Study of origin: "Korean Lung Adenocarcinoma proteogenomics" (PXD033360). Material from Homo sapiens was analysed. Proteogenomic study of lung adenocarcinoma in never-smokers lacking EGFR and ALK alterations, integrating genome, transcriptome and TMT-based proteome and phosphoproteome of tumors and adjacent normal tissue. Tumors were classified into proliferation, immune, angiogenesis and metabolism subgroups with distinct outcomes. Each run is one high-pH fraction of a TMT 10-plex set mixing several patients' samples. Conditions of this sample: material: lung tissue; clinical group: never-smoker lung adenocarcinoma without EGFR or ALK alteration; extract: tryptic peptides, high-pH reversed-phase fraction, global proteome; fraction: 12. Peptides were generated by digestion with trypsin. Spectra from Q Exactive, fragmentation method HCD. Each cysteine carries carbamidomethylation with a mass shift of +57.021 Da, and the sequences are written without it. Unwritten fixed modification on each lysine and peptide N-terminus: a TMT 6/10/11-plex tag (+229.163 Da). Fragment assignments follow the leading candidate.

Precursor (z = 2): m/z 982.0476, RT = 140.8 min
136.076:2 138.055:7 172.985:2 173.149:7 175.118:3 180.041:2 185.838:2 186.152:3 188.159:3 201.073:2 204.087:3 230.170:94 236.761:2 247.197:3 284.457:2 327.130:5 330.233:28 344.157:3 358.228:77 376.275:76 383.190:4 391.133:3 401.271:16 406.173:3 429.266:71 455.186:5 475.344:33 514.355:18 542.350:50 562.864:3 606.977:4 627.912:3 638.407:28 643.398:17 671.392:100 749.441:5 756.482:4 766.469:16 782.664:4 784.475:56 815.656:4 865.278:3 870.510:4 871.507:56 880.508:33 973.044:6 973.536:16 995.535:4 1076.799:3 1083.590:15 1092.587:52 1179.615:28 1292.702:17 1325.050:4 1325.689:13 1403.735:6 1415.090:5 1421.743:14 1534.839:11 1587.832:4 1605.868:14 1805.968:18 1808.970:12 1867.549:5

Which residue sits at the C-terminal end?
Lysine (K).

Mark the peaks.
376.275: y1 +K, 475.344: y2 +V, 638.407: y3 +Y, 766.469: y4 +Q, 880.508: y5 +N, 995.535: y6 +D, 1092.587: y7 +P, 1179.615: y8 +S, 1292.702: y9 +L, 1421.743: y10 +E, 1534.839: y11 +I, 1605.868: y12 +A, 358.228: b1 +Q, 429.266: b2 +A, 542.350: b3 +I, 671.392: b4 +E, 784.475: b5 +L, 871.507: b6 +S, 1083.590: b8 +PD, 1325.689: b10 +NQ, 1587.832: b12 +YV, 749.441: y4-NH3, 1403.735: y10-H2O, 330.233: a1, 401.271: a2, 514.355: a3, 643.398: a4, 756.482: a5, 973.044: prec-H2O(2+), 973.536: prec-NH3(2+), 327.130: PDN internal, 406.173: NQY internal, 455.186: PDNQ internal, 136.076: imm. Y, 230.170: tag ion

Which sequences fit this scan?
{"QAIELSPDNQYVK": "confident, 99%"}